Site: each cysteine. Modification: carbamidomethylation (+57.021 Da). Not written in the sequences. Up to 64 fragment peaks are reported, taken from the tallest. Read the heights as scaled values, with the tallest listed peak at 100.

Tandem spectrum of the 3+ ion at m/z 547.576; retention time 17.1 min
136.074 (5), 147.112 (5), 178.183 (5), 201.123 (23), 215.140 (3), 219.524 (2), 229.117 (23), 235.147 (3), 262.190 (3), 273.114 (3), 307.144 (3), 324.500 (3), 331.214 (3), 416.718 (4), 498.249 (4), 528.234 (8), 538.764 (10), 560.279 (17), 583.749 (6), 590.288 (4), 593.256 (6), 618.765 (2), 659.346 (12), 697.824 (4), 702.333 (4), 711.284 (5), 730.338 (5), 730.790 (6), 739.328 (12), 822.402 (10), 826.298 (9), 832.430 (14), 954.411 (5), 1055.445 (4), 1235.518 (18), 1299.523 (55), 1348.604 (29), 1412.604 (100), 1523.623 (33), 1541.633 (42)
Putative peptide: VEIDETKDEQM[Oxidation]CK (99%)
Mods: oxidation on M11; Intensity explained: 72%; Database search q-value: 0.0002; Observed mass: 1639.706 Da; Residues whose order the peaks leave open: D4-E5, E9-M11
Peak labels: 147.112 -> y(1) | 307.144 -> y(2) | 711.284 -> y(5) | 826.298 -> y(6) | 954.411 -> y(7) | 1055.445 -> y(8) | 528.234 -> y(8)++ | 1299.523 -> y(10) | 1412.604 -> y(11) | 1541.633 -> y(12) | 229.117 -> b(2) | 583.749 -> y(9)-H2O++ | 1235.518 -> y(10)-CH4SO | 1348.604 -> y(11)-CH4SO | 1523.623 -> y(12)-H2O | 201.123 -> a(2)

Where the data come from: Species of origin: Drosophila melanogaster. S2 nuclear extract immunoprecipitated with antibody-coupled protein A Sepharose, SDS elution, TCA precipitation, SDC reduction/alkylation, trypsin digestion, SDB-RPS StageTip cleanup; nanoLC C18 reverse phase, Orbitrap Fusion Lumos, DDA with HCD. Conditions of this sample: strain: S2 cells; material: nuclear extract; extract: immunoprecipitation eluate. Protease used: trypsin. Spectrometer: Orbitrap Fusion Lumos.